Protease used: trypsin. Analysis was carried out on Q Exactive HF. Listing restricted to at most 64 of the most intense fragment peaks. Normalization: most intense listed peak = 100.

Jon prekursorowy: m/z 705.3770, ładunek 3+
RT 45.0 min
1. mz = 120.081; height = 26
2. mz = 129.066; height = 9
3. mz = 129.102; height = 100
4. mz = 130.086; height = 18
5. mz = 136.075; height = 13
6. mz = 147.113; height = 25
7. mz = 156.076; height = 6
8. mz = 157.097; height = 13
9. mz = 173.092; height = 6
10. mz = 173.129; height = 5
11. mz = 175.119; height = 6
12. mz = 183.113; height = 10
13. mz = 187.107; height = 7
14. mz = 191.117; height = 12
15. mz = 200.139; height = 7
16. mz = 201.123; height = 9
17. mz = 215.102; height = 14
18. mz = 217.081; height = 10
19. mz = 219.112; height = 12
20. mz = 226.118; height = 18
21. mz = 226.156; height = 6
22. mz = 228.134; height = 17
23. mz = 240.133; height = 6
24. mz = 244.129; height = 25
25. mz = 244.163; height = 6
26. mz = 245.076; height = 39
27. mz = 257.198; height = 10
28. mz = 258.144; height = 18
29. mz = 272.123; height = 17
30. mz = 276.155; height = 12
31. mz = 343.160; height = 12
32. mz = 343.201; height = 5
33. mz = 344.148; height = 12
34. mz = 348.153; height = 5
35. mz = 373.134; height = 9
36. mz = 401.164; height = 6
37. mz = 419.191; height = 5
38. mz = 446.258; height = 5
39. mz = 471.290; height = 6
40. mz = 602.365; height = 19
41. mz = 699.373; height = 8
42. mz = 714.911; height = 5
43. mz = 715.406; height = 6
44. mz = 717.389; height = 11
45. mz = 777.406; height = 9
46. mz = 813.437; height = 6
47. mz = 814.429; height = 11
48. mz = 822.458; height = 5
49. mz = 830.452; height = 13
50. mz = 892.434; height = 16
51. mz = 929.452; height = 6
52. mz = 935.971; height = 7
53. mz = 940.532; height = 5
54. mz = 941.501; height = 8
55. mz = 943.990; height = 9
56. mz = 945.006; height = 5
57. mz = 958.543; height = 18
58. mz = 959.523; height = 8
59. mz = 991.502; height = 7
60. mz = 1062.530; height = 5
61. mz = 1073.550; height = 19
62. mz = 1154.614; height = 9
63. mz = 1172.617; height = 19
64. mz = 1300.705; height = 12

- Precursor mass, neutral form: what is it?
  2113.109 Da, where the mass equals 3 times (m/z − 1.00728).

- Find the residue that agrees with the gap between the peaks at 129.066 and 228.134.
  Here the gap is 99.068, a match for valine (V) with its residue mass of 99.068.

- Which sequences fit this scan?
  {"AGVDEVDKKVDQLDRAVEK": "99%"}

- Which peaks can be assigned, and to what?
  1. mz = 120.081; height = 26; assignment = ?
2. mz = 129.066; height = 9; assignment = b2
3. mz = 129.102; height = 100; assignment = y1-H2O
4. mz = 130.086; height = 18; assignment = y1-NH3
5. mz = 136.075; height = 13; assignment = ?
6. mz = 147.113; height = 25; assignment = y1
7. mz = 156.076; height = 6; assignment = ?
8. mz = 157.097; height = 13; assignment = ?
9. mz = 173.092; height = 6; assignment = ?
10. mz = 173.129; height = 5; assignment = ?
11. mz = 175.119; height = 6; assignment = ?
12. mz = 183.113; height = 10; assignment = ?
13. mz = 187.107; height = 7; assignment = ?
14. mz = 191.117; height = 12; assignment = ?
15. mz = 200.139; height = 7; assignment = a3
16. mz = 201.123; height = 9; assignment = ?
17. mz = 215.102; height = 14; assignment = ?
18. mz = 217.081; height = 10; assignment = ?
19. mz = 219.112; height = 12; assignment = ?
20. mz = 226.118; height = 18; assignment = ?
21. mz = 226.156; height = 6; assignment = ?
22. mz = 228.134; height = 17; assignment = b3
23. mz = 240.133; height = 6; assignment = ?
24. mz = 244.129; height = 25; assignment = ?
25. mz = 244.163; height = 6; assignment = ?
26. mz = 245.076; height = 39; assignment = ?
27. mz = 257.198; height = 10; assignment = ?
28. mz = 258.144; height = 18; assignment = y2-H2O
29. mz = 272.123; height = 17; assignment = internal GVD
30. mz = 276.155; height = 12; assignment = y2
31. mz = 343.160; height = 12; assignment = b4
32. mz = 343.201; height = 5; assignment = ?
33. mz = 344.148; height = 12; assignment = ?
34. mz = 348.153; height = 5; assignment = ?
35. mz = 373.134; height = 9; assignment = ?
36. mz = 401.164; height = 6; assignment = internal GVDE
37. mz = 419.191; height = 5; assignment = ?
38. mz = 446.258; height = 5; assignment = y4
39. mz = 471.290; height = 6; assignment = internal VDKK
40. mz = 602.365; height = 19; assignment = y5
41. mz = 699.373; height = 8; assignment = b13²⁺
42. mz = 714.911; height = 5; assignment = y12²⁺
43. mz = 715.406; height = 6; assignment = y12²⁺+i
44. mz = 717.389; height = 11; assignment = y6
45. mz = 777.406; height = 9; assignment = ?
46. mz = 813.437; height = 6; assignment = y7-NH3
47. mz = 814.429; height = 11; assignment = ?
48. mz = 822.458; height = 5; assignment = ?
49. mz = 830.452; height = 13; assignment = ?
50. mz = 892.434; height = 16; assignment = ?
51. mz = 929.452; height = 6; assignment = ?
52. mz = 935.971; height = 7; assignment = ?
53. mz = 940.532; height = 5; assignment = y8-H2O
54. mz = 941.501; height = 8; assignment = y8-NH3
55. mz = 943.990; height = 9; assignment = y16²⁺
56. mz = 945.006; height = 5; assignment = ?
57. mz = 958.543; height = 18; assignment = y8
58. mz = 959.523; height = 8; assignment = ?
59. mz = 991.502; height = 7; assignment = ?
60. mz = 1062.530; height = 5; assignment = ?
61. mz = 1073.550; height = 19; assignment = y9
62. mz = 1154.614; height = 9; assignment = y10-H2O
63. mz = 1172.617; height = 19; assignment = y10
64. mz = 1300.705; height = 12; assignment = y11

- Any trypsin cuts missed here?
  3 missed: after K8, K9 and R15.

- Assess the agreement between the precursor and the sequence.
  We calculate m/z 705.3744, so the error is +3.6 ppm.

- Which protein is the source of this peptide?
  Calcofluor white hypersensitive protein (ALT_1797, A0AAN4T7Y6, Aspergillus lentulus), residues 109 to 127.

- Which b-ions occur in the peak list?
  b2, b3, b4 and b13.